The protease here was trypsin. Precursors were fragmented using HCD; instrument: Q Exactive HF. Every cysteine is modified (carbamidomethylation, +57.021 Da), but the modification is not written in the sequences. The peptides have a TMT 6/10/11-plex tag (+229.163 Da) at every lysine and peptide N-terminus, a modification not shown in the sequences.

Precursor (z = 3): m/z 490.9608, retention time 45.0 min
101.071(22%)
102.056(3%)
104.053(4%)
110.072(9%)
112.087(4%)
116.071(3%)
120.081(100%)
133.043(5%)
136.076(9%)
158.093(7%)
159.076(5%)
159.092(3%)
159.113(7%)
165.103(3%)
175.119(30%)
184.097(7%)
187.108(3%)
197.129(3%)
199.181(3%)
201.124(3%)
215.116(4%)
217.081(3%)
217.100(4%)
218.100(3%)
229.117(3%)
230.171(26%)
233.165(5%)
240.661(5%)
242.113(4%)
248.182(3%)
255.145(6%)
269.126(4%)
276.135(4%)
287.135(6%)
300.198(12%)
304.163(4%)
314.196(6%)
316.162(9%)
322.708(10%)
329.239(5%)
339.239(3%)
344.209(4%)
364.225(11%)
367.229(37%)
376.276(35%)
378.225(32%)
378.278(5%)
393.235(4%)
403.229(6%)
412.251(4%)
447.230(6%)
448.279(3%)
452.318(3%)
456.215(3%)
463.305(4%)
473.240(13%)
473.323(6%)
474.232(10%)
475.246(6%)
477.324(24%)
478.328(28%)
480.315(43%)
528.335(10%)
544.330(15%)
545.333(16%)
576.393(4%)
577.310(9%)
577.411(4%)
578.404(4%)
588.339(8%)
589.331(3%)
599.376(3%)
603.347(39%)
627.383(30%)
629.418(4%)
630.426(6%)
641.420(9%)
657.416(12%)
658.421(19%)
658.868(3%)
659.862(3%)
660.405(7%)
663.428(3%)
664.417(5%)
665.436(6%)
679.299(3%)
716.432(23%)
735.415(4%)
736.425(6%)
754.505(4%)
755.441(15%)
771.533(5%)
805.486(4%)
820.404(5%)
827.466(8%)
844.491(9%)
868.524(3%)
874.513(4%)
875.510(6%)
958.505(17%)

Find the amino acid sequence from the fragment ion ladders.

The precursor at m/z 490.9608 with charge 3+ has a neutral mass of 1469.861 Da.

y series, reading in from the C-terminus, initial value water plus a proton (19.018):
y1 175.119: +156.101 = R
y2 304.163: +129.044 = E
y3 403.229: +99.066 = V
y5 603.347: +200.118 = a gap that fits L/I + S, or T + V (order open)
y6 716.432: +113.085 = L/I
y7 844.491: +128.059 = Q
Last y ion to whole peptide (MH+): 626.38 = an unassigned stretch

Starting from a proton (1.007), the b series reads from the N-terminus:
b1 367.229: +366.222 = H with the terminal +229.16
b2 480.315: +113.086 = L/I
b3 627.383: +147.068 = F
b4 755.441: +128.058 = Q
b5 868.524: +113.083 = L/I

Partial sequence: HLFQL<gap 200.118>VER. I and L are not distinguished.

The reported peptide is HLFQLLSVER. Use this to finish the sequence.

- LS: calculated 200.116, observed 200.118
Calculated mass 1469.856 Da; observed 1469.861 Da.

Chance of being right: 99%
Fragment assignments:
y1	175.119
y2	304.163
y3	403.229
y5	603.347
y6	716.432
y7	844.491
b1	367.229
b2	480.315
b2(2+)	240.661
b3	627.383
b3(2+)	314.196
b4	755.441
b4(2+)	378.225
b5	868.524
y1-NH3	158.093
y2-NH3	287.135
y4-NH3	473.240
y7-NH3	827.466
a1	339.239
a2	452.318
int. SV-CO	159.113
int. SV	187.108
int. LS	201.124
int. VE	229.117
int. FQ	276.135
imm Q	101.071
imm E	102.056
imm H	110.072
imm R-NH3	112.087
imm F	120.081
intact tag	230.171